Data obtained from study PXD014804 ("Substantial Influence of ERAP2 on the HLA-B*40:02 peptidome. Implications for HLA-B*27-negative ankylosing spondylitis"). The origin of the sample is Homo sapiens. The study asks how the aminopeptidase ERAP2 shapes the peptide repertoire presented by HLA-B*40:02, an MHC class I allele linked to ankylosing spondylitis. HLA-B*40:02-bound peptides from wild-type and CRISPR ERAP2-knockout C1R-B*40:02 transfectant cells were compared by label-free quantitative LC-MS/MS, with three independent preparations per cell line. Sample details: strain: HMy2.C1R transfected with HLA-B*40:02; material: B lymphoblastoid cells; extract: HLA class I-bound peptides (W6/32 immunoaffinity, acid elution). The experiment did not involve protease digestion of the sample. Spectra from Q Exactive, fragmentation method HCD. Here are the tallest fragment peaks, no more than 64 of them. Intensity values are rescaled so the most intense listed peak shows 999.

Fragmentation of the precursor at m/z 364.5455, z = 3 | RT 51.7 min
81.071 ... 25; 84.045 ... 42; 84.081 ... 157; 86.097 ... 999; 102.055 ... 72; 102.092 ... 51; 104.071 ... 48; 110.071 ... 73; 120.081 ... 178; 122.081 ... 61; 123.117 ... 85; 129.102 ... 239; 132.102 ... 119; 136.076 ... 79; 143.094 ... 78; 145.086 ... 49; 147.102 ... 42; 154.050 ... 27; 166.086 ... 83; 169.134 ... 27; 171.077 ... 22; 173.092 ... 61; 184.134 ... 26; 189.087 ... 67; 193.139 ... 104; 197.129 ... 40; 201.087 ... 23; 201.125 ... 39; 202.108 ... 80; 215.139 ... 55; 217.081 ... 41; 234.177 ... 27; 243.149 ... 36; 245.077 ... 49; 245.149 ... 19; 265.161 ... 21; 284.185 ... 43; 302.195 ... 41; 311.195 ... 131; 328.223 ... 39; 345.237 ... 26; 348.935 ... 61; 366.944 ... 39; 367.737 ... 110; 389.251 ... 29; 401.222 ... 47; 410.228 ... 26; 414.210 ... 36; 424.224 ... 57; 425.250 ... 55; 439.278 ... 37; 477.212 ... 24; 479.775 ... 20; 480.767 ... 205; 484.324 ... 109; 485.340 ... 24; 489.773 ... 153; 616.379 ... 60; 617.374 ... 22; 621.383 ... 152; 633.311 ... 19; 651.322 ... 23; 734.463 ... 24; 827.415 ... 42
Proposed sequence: LEDIHRPVL
Assignment confidence: confident, 99%
Intensity explained: 51%
Bonds covered: 7 of 8
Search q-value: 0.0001
Source protein: Zinc finger protein 202 (ZNF202, O95125)
Organism: Homo sapiens
Precursor neutral mass: 1090.615 Da
Assigned peaks: [(86.097, "imm L/I"), (480.767, "b8 2+"), (489.773, "y8 2+"), (621.383, "y5"), (311.195, "y5 2+"), (132.102, "y1"), (367.737, "y6 2+"), (484.324, "y4"), (110.071, "imm H"), (102.055, "imm E"), (425.250, "y7 2+"), (215.139, "a2"), (245.077, "ED internal"), (84.045, "imm E-H2O"), (217.081, "ED-CO internal"), (197.129, "PV internal"), (328.223, "y3"), (169.134, "PV-CO internal"), (734.463, "y6")]